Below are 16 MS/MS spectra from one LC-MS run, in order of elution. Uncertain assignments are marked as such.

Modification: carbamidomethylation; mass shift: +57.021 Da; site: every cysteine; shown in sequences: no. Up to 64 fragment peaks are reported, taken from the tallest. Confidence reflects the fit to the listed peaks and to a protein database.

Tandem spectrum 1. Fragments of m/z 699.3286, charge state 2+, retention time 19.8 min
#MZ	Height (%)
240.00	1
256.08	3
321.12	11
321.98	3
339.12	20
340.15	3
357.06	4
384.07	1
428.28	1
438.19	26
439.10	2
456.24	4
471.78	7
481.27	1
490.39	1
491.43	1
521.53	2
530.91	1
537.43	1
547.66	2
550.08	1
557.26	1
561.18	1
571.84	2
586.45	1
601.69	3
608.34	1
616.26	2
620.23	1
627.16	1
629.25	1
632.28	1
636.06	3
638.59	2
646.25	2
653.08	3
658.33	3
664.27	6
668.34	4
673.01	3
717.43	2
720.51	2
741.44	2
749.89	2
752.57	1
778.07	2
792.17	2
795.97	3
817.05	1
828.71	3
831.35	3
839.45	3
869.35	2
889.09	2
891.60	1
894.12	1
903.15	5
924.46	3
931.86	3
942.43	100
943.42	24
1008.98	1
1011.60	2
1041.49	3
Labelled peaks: 616.26 is y5; 942.43 is y8 +PQT; 471.78 is y8(2+); 1041.49 is y9 +V; 256.08 is b2 +[Formyl]-VQ; 357.06 is b3 +T; 339.12 is b3-H2O; 664.27 is b6-NH3; 438.19 is b4-H2O or y4-H2O; 943.42 is y8 M+1
Sequence: [Formyl]-VQTVPQTCDGHK
Posterior probability: 85%
Not ruled out: other, 15%
Modified residues: formylation on the N-terminus
Backbone bonds with an ion: 4 of 11
Organism: Homo sapiens
Neutral mass: 1396.643 Da

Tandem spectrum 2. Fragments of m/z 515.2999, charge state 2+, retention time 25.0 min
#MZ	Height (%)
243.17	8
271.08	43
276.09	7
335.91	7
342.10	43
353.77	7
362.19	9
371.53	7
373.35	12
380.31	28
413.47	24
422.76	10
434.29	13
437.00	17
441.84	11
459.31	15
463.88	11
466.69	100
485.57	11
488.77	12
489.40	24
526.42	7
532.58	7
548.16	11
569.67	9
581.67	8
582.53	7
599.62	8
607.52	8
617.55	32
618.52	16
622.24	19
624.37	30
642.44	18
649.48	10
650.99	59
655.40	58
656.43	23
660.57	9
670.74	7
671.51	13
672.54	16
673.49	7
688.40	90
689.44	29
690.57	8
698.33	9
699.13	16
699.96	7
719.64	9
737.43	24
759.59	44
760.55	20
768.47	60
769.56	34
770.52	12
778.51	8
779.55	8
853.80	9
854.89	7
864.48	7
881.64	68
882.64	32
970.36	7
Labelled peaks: 489.40 is y4; 617.55 is y5 +Q; 688.40 is y6 +A; 759.59 is y7 +A; 380.31 is y7(2+); 437.00 is y8(2+) +L; 271.08 is b2 +[Formyl]-EL; 342.10 is b3 +A; 413.47 is b4 +A; 642.44 is b6 +QT; 671.51 is y6-NH3; 335.91 is y6-H2O(2+); 624.37 is b6-H2O; 737.43 is b7-H2O; 243.17 is a2; 618.52 is y5 M+1; 689.44 is y6 M+1; 760.55 is y7 M+1
Sequence: [Formyl]-ELAAQTIKK
Posterior probability: 90%
Modified residues: formylation on the N-terminus
Backbone bonds with an ion: 6 of 8
Organism: Homo sapiens
Neutral mass: 1028.585 Da

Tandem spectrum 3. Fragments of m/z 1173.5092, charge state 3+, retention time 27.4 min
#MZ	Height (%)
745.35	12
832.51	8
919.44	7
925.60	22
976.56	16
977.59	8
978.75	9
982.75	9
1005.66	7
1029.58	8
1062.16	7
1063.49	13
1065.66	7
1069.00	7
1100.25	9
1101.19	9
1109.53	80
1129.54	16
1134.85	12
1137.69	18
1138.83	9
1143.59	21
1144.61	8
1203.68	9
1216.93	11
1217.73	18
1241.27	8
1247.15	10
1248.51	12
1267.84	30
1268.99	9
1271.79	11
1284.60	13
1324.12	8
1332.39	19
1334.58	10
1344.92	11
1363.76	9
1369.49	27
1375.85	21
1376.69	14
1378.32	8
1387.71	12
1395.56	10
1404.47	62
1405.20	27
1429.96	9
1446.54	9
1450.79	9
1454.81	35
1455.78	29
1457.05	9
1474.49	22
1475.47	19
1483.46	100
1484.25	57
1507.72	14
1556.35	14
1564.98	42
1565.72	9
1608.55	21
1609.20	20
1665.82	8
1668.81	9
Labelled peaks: 745.35 is y8; 832.51 is y9 +S; 919.44 is y10 +S; 976.56 is y11 +G; 1063.49 is y12 +S; 1363.76 is y14 +WN; 1450.79 is y15 +S; 1507.72 is y16 +G; 1665.82 is y18 +SA; 925.60 is y20(2+) +PS; 1109.53 is y23(2+) +PRN[Deamidated]; 1217.73 is y25(2+) +ES; 1267.84 is y26(2+) +T; 1404.47 is y29(2+) +GSE; 1454.81 is y30(2+) +T; 1483.46 is y31(2+) +G; 1564.98 is y32(2+) +Y; 1608.55 is y33(2+) +S; 1387.71 is b29(2+); 977.59 is y11 M+1
Sequence: GGSTSYGTGSETESPRN[Deamidated]PSSAGSWNSGSSGPGSTGNR
Posterior probability: 80%
Not ruled out: GGSTSYGTGSETESPRNPSSAGSWNSGSSGPGSTGNR at M+1, 5%; other, 15%
Organism: Homo sapiens
Neutral mass: 3517.506 Da

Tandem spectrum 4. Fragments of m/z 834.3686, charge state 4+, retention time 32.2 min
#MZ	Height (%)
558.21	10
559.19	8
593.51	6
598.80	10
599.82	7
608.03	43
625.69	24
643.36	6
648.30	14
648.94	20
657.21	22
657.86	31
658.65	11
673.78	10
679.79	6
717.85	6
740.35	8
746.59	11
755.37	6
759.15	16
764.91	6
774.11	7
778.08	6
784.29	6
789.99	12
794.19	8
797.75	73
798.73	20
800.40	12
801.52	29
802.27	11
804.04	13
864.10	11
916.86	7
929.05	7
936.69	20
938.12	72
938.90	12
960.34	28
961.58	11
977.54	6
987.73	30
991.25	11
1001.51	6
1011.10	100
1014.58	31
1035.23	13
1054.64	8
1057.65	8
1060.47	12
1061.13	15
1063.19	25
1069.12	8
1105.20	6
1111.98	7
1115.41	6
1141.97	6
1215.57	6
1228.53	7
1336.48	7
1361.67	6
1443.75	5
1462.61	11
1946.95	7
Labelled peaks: 593.51 is y10(2+); 759.15 is y13(2+) +DSE; 802.27 is y14(2+) +S; 960.34 is y17(2+) +DSN; 1011.10 is y18(2+) +T; 1060.47 is y19(2+) +V; 1069.12 is y29(3+); 608.03 is b11(2+); 657.21 is b12(2+) +V; 1001.51 is b19-H2O(2+); 797.75 is y6 or b7; 1063.19 is b29(3+) or y29-H2O(3+)
Sequence: KAESRQPSENSVTDSNSDSEDESGM[Oxidation]NFLEK at M+1
Posterior probability: 75%
Not ruled out: other, 25%
Neutral mass: 3333.445 Da (M+1 peak)

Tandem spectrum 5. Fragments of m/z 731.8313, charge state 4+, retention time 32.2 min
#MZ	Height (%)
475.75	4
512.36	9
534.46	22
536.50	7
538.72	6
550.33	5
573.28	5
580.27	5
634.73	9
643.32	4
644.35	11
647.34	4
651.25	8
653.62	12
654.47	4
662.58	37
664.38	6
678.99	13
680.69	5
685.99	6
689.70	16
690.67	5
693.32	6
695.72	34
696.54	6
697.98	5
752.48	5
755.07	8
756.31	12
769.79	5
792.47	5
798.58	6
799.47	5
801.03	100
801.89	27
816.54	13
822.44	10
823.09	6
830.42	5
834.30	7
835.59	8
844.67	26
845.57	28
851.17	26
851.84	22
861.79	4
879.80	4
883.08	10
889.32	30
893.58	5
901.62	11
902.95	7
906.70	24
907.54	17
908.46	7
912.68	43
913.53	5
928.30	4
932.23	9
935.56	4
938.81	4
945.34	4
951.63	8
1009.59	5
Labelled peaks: 512.36 is y9(2+); 678.99 is y12(2+) +PVH; 752.48 is y13(2+) +F; 801.03 is y14(2+) +P; 534.46 is y14(3+); 844.67 is y15(2+) +S; 901.62 is y16(2+) +N; 912.68 is y25(3+); 662.58 is b13(2+); 851.17 is y23(3+) or y7-H2O
Sequence: TSALSAKSCESNSPFPVHPGTAECCTK at M+1
Posterior probability: 50%
Not ruled out: TSALSAKSCESN[Deamidated]SPFPVHPGTAECCTK, 25%; other, 25%
The extra dalton could be deamidation or an isotope peak.
Neutral mass: 2923.296 Da (M+1 peak)

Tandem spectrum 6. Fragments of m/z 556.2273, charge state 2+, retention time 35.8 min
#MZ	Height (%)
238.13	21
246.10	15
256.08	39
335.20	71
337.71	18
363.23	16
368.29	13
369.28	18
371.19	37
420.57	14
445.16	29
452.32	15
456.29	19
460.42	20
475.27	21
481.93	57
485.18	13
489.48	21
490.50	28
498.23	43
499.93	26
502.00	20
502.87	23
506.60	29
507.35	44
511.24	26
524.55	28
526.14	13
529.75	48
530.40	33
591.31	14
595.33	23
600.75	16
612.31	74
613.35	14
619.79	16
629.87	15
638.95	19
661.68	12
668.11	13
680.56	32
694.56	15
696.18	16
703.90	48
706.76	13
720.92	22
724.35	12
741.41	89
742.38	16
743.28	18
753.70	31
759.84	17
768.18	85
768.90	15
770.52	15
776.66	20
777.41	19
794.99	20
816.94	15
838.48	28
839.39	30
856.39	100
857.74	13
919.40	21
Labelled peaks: 335.20 is y2 +CR; 498.23 is y3 +Y; 612.31 is y4 +N; 741.41 is y5 +E; 856.39 is y6 +D; 256.08 is b2 +[Formyl]-NL; 371.19 is b3 +D; 777.41 is b6 +ENY; 724.35 is y5-NH3; 238.13 is b2-H2O; 919.40 is b7-H2O; 613.35 is y4 M+1; 742.38 is y5 M+1
Sequence: [Formyl]-NLDENYCR
Posterior probability: 90%
Modified residues: formylation on the N-terminus
Backbone bonds with an ion: 5 of 7
Organism: Homo sapiens
Neutral mass: 1110.440 Da

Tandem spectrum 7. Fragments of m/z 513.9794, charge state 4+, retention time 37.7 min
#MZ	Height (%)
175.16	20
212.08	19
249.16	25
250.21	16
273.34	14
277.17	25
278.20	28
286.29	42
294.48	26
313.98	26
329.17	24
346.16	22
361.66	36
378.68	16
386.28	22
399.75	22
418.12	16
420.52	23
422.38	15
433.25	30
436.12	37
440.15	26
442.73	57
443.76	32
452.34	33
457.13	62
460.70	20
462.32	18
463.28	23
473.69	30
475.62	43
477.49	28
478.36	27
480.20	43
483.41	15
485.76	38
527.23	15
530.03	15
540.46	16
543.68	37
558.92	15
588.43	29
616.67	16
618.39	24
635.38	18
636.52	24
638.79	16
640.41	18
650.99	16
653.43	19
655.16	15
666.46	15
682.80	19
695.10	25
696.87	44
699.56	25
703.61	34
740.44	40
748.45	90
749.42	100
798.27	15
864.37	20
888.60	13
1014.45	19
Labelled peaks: no assignments
Sequence: none found
Neutral mass: 2051.888 Da

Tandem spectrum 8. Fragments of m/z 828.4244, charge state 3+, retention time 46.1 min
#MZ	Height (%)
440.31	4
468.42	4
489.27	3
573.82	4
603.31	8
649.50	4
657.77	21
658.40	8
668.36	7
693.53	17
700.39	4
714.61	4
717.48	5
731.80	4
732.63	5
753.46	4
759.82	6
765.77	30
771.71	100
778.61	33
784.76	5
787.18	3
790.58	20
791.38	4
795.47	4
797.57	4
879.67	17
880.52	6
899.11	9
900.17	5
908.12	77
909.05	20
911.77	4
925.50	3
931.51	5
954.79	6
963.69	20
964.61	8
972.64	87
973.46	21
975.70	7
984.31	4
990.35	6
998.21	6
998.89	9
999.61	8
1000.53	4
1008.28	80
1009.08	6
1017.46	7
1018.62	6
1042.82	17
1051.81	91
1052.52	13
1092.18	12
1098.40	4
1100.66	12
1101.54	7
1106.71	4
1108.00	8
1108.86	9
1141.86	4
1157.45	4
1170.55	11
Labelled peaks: 657.77 is y12(2+); 693.53 is y13(2+) +A; 778.61 is y15(2+) +GL; 879.67 is y17(2+) +TT; 908.12 is y18(2+) +G; 972.64 is y19(2+) +E; 1008.28 is y20(2+) +A; 1051.81 is y21(2+) +S; 771.71 is y23(3+) +PL; 790.58 is y24(3+) +G; 468.42 is b5; 668.36 is b7 +AE; 899.11 is y18-H2O(2+); 963.69 is y19-H2O(2+)
Sequence: LGPLSAEGTTGLAPAGQTSEESRPR at M+1
Posterior probability: 85%
Not ruled out: other, 15%
Modified residues: none
Backbone bonds with an ion: 10 of 24
Neutral mass: 2482.251 Da (M+1 peak)

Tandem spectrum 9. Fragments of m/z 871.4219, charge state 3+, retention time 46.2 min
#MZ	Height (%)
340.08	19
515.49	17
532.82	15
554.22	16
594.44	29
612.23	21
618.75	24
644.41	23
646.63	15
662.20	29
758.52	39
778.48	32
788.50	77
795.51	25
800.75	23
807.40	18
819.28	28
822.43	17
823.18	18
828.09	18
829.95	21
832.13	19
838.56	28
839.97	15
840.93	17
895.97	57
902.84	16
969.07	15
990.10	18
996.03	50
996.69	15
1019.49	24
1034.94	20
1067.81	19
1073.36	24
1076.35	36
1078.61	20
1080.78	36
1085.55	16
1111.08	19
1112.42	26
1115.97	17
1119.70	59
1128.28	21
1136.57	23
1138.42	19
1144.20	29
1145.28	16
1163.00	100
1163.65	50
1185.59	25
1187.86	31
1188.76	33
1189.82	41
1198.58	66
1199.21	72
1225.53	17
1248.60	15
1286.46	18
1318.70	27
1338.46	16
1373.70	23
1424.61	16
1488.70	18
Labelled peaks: 1187.86 is y11; 594.44 is y11(2+); 1373.70 is y13 +SV; 1488.70 is y14 +D; 788.50 is y15(2+) +S; 832.13 is y16(2+) +S; 996.03 is y19(2+) +SLQ; 1076.35 is y20(2+) +C; 1119.70 is y21(2+) +S; 1163.00 is y22(2+) +S; 1198.58 is y23(2+) +A; 1424.61 is b14; 1112.42 is b22(2+); 1019.49 is b10-NH3; 895.97 is y17(2+) or b18(2+)
Sequence: SQASSCSLQSSDSVPVGLCKGSLTR at M+1
Posterior probability: 98%
Modified residues: only the fixed ones
Backbone bonds with an ion: 11 of 24
Organism: Homo sapiens
Neutral mass: 2611.244 Da (M+1 peak)

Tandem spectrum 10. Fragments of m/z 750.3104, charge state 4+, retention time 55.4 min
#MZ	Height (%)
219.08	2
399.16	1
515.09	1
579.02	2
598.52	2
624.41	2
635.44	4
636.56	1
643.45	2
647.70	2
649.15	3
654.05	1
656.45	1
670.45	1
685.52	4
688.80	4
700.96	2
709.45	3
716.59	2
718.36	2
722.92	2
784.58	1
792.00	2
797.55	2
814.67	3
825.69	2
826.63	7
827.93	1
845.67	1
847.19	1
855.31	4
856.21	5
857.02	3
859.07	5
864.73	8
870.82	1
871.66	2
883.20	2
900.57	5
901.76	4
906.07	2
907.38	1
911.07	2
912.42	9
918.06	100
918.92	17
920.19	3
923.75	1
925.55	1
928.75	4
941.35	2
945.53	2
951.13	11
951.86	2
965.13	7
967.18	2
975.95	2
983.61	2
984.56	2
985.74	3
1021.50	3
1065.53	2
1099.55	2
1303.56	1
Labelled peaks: 624.41 is y5; 900.57 is y15(2+); 965.13 is y16(2+) +E; 1021.50 is y17(2+) +I; 826.63 is y21(3+); 918.06 is y23(3+) +CN; 951.13 is b24(3+) or y24(3+)
Sequence: FVCNSGYKIEGDEEMHCSDDGFWSK at M+1
Posterior probability: 90%
Modified residues: only the fixed ones
Backbone bonds with an ion: 6 of 24
Neutral mass: 2997.212 Da (M+1 peak)

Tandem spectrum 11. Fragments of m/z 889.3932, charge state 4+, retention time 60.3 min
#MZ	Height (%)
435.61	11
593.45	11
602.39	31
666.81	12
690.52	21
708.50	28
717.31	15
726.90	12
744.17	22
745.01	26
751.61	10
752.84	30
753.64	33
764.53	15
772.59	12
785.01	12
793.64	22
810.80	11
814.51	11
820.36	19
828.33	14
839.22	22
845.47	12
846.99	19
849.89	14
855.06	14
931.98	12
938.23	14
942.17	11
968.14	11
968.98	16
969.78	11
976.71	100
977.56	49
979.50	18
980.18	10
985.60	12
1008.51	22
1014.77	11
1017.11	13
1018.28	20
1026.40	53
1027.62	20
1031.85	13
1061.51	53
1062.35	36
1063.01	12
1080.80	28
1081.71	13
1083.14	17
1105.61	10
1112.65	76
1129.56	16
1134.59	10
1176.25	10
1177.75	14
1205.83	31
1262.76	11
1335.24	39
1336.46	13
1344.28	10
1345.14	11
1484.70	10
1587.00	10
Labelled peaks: 602.39 is y6; 753.64 is y15(2+); 839.22 is y17(2+) +NG; 976.71 is y19(2+) +CD; 1026.40 is y20(2+) +V; 1061.51 is y21(2+) +A; 785.01 is y23(3+) +ET; 1262.76 is y25(2+) +DG; 845.47 is b7; 666.81 is b11(2+); 717.31 is b12(2+) +T; 752.84 is b13(2+) +A; 828.33 is b7-NH3; 772.59 is y8 or b21(3+); 1080.80 is y11 or b20-H2O(2+)
Sequence: QCRPN[Deamidated]GMWDGETAVCDNGAGHCPNPGISLGAVR
Posterior probability: 35%
Not ruled out: other, 65%
Neutral mass: 3553.544 Da

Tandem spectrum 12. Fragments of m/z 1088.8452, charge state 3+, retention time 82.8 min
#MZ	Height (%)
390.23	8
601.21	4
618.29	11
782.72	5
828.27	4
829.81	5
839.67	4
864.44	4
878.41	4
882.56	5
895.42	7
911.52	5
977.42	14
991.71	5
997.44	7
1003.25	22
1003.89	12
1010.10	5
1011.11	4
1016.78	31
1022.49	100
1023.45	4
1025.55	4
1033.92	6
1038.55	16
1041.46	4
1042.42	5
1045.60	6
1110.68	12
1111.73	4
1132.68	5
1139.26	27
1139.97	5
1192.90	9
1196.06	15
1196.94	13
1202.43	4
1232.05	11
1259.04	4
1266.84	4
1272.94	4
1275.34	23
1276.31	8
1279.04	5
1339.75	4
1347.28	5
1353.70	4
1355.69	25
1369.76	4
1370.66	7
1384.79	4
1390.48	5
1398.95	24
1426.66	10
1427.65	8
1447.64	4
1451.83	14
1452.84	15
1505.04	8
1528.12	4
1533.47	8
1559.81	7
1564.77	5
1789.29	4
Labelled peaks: 882.56 is y7; 1369.76 is y11; 1426.66 is y12 +G; 895.42 is y15(2+) +LIH; 977.42 is y16(2+) +Y; 1139.26 is y20(2+); 1196.06 is y21(2+) +N; 1232.05 is y22(2+) +A; 1275.34 is y23(2+) +S; 1398.95 is y25(2+) +SC; 1003.25 is y27(3+) +PN; 1022.49 is y28(3+) +G; 1353.70 is b25(2+); 1559.81 is b29(2+); 864.44 is y7-H2O; 1110.68 is y19(2+) or b22(2+); 1427.65 is y12 M+1
Sequence: SLGPNSCSANGPGLYLIHGPNLYCYSD[Dehydrated]VEK
Posterior probability: 50%
Not ruled out: SLGPNSCSANGPGLYLIHGPNLYCYS[Dehydrated]DVEK, 25%; SLGPNSCSANGPGLYLIHGPNLYCYSDVE[Dehydrated]K, 15%; other, 10%
Localization is not certain.
Organism: Homo sapiens
Neutral mass: 3263.514 Da

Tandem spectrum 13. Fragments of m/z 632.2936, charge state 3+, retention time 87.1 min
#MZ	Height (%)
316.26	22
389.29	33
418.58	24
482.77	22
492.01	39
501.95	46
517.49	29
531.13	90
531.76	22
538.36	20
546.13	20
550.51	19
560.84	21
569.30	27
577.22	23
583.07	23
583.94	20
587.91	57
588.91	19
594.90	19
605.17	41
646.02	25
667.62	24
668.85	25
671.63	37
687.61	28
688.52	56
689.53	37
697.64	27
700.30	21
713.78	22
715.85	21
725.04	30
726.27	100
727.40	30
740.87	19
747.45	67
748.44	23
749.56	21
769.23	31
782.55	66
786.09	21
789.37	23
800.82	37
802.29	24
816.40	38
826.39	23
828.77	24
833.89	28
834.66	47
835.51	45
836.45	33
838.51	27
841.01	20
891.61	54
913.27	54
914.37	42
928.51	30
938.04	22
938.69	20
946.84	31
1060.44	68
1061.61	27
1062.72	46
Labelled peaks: 517.49 is y5; 688.52 is y7 +GN; 418.58 is y8(2+) +F; 492.01 is y9(2+) +F; 913.27 is b8; 1060.44 is b9 +F; 531.13 is b9(2+); 316.26 is y6(2+) or y3-NH3; 1061.61 is b9 M+1
Sequence: [Formyl]-TEHGSEMLFFGNAIEGK
Posterior probability: 35%
Not ruled out: other, 65%
Neutral mass: 1893.859 Da

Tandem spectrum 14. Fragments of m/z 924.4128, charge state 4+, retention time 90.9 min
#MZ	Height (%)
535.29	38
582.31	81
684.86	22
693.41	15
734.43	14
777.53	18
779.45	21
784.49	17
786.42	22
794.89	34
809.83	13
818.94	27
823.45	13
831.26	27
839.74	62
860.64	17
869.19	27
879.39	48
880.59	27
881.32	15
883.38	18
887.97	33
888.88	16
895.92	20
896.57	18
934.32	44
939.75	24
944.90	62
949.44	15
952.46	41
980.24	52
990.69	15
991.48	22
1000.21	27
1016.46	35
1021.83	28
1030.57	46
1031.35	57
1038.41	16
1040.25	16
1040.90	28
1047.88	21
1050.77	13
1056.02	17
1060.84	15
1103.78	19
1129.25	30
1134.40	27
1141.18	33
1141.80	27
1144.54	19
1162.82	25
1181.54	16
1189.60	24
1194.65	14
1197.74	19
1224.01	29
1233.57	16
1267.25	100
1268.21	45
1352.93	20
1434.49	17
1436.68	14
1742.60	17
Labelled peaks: 535.29 is y4; 879.39 is y8; 869.19 is y16(2+); 887.97 is b15(2+); 944.90 is b16(2+) +L; 980.24 is b17(2+) +A; 1030.57 is b18(2+) +T; 1224.01 is b21(2+) +EEQ; 1267.25 is b22(2+) +S; 1144.54 is y11-H2O
Sequence: ADDKVYPGEQYTYMLLATEEQSPGEGDGN[Deamidated]CVTR
Posterior probability: 85%
Not ruled out: other, 15%
Modified residues: deamidation on N29
Backbone bonds with an ion: 8 of 32
Organism: Homo sapiens
Neutral mass: 3693.622 Da

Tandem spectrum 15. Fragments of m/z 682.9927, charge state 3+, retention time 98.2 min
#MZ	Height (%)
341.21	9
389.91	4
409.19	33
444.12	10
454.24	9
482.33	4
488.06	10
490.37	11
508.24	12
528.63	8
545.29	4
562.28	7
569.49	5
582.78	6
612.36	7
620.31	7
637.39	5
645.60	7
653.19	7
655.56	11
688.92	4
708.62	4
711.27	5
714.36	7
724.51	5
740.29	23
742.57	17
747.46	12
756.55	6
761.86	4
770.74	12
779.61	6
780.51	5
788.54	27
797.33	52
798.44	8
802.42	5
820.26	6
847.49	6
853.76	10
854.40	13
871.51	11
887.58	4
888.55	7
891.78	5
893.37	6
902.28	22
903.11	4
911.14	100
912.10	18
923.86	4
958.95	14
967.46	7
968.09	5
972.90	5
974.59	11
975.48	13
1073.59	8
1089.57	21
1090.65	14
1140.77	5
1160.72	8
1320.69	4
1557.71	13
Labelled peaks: no assignments
Sequence: not identified
Neutral mass: 2045.956 Da

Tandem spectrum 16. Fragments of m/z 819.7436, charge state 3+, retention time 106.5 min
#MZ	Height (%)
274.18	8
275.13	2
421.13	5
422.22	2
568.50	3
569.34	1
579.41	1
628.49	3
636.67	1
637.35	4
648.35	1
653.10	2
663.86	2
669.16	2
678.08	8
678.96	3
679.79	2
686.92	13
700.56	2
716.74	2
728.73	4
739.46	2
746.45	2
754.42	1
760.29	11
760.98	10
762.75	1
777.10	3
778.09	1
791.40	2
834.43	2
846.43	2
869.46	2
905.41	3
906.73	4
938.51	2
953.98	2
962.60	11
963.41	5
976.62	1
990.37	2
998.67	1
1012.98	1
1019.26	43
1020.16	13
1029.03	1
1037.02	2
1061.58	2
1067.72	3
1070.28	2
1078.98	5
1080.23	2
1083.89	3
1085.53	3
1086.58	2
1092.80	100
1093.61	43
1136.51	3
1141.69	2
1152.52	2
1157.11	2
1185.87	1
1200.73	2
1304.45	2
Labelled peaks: 637.35 is y5; 938.51 is y8 +DSV; 1136.51 is y19(2+); 1200.73 is y21(2+) +AG; 628.49 is b7; 1019.26 is b10 +YLD; 760.29 is b14(2+); 1020.16 is b10 M+1
Sequence: GAGSLELYLDCIQVDSVHN[Deamidated]LPR
Posterior probability: 85%
Not ruled out: other, 15%
Modified residues: deamidation on N19
Backbone bonds with an ion: 6 of 21
Organism: Homo sapiens
Neutral mass: 2456.209 Da

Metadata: Sample species: Homo sapiens. Conditions of this sample: material: blood plasma, immunodepleted of 14 abundant proteins. The protein sample was treated with trypsin for digestion. The spectra come from LTQ Orbitrap Elite, and fragmentation was by CID. Fragment tolerance: 0.5 m/z.